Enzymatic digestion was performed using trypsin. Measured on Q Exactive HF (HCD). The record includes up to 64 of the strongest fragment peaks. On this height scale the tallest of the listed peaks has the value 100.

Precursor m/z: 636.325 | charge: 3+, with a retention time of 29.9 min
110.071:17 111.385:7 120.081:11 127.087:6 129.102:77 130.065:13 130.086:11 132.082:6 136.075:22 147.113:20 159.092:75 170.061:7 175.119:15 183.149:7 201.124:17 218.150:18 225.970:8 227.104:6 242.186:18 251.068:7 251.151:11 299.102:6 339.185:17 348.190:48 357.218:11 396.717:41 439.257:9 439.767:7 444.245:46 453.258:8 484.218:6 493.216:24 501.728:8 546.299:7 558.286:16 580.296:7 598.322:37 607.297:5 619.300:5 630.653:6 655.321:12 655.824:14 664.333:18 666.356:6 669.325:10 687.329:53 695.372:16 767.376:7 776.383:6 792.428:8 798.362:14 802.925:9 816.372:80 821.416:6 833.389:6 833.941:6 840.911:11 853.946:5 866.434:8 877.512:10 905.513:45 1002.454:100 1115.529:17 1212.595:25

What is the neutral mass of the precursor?
The value is 1905.953 Da, the product of (m/z − 1.00728) and 3.

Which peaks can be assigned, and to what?
y1-H2O 129.102
y1-NH3 130.086
y1 147.113
immonium W 159.092
y2-NH3 201.124
y2 218.150
internal-PE 227.104
b2 242.186
b7-H2O²⁺ 339.185
b7²⁺ 348.190
b3 357.218
b8²⁺ 396.717
y4 444.245
b9²⁺ 453.258
y8-NH3²⁺ 493.216
y8²⁺ 501.728
b10²⁺ 546.299
y5 558.286
b6 598.322
p-NH3³⁺ 630.653
y11²⁺ 655.321
y11²⁺ isotope 655.824
y6-H2O 669.325
y6 687.329
b7 695.372
y14-NH3²⁺ 767.376
b8 792.428
y7-H2O 798.362
y7 816.372
y15²⁺ 833.389
a9 877.512
b9 905.513
y8 1002.454
y9 1115.529
y10 1212.595

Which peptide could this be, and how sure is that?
{"LKDPSGPPLWEENPEAK": 0.99}

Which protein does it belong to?
Protein disulfide-isomerase A5 (F2P81_021504, A0A6A4S1C2), residues 205 to 221; the same sequence is also encoded elsewhere (other genes: 2).